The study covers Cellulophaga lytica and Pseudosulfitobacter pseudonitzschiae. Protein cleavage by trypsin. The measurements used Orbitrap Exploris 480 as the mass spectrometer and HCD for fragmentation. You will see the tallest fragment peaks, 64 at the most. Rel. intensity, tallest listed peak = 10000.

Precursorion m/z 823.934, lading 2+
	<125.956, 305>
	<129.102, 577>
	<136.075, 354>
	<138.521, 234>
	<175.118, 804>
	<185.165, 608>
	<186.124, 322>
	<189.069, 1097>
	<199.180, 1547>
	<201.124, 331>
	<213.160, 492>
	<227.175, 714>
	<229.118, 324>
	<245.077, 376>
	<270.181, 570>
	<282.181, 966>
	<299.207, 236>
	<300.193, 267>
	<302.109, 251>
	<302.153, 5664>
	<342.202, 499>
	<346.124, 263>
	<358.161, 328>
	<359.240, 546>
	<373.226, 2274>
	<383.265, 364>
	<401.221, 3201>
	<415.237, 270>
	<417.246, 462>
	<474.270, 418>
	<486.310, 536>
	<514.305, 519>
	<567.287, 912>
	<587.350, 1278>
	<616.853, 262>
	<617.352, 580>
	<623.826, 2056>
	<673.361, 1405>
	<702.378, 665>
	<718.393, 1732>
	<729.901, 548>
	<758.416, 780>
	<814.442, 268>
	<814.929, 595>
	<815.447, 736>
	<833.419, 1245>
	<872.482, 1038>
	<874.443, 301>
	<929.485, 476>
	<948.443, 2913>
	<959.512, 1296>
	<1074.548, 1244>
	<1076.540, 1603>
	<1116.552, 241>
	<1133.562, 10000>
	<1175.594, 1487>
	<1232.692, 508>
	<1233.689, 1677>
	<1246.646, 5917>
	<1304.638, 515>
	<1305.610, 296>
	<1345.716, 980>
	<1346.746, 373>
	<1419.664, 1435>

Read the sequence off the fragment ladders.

Precursor: m/z 823.934; charge: 2+; neutral mass: 1645.853 Da.

From the C-terminus, the y series, with water plus one proton (19.018) as its origin:
y1 175.118: +156.100 = R
y3 417.246: +242.128 = a gap that may be E + L/I, or K + N (this step gives no order)
y5 587.350: +170.104 = a gap that may be A + V, or G + L/I (this step gives no order)
y6 718.393: +131.043 = M
y7 833.419: +115.026 = D
y8 948.443: +115.024 = D
y9 1076.540: +128.097 = K
y10 1133.562: +57.022 = G
y11 1246.646: +113.084 = L/I
y12 1345.716: +99.070 = V
The whole peptide (MH+) lies 301.14 above the last y ion, matching an unassigned stretch

b ladder as read from the N-terminus, with a proton (1.007) as the base:
b2 189.069: +188.062 = a gap that may be G + M, or S + T (this step gives no order)
b3 302.153: +113.084 = L/I
b4 401.221: +99.068 = V
b5 514.305: +113.084 = L/I
b(n) 814.442: +300.137 = a gap that may be H + Y, or N + W (this step gives no order)

Putting the steps together: <188.062>LVLGKDDM<170.104><242.128>R. This is not a full sequence. L = Leu or Ile.

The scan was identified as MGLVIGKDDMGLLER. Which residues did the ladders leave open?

188.062: MG, 188.062 by calculation
170.104: GL, 170.106 by calculation
242.128: LE, 242.127 by calculation
The peptide's calculated mass is 1645.853 Da.

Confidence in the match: high
What each peak is: 175.12 (y(1)), 185.17 (internal LV-CO), 186.12 (internal GK), 189.07 (b(2)), 199.18 (internal LL-CO), 213.16 (internal LV), 227.18 (internal LL), 270.18 (internal GLV), 299.21 (internal IGK), 302.15 (b(3)), 373.23 (a(4)), 383.27 (internal GLVI), 401.22 (b(4)), 415.24 (internal MGLL), 417.25 (y(3)), 486.31 (a(5)), 514.31 (b(5)), 567.29 (y(10)^2), 587.35 (y(5)), 623.83 (y(11)^2), 673.36 (y(12)^2), 718.39 (y(6)), 729.90 (y(13)^2), 758.42 (y(14)^2), 814.44 (b(8)), 814.93 (precursor-H2O^2), 833.42 (y(7)), 948.44 (y(8)), 1076.54 (y(9)), 1133.56 (y(10)), 1246.65 (y(11)), 1345.72 (y(12))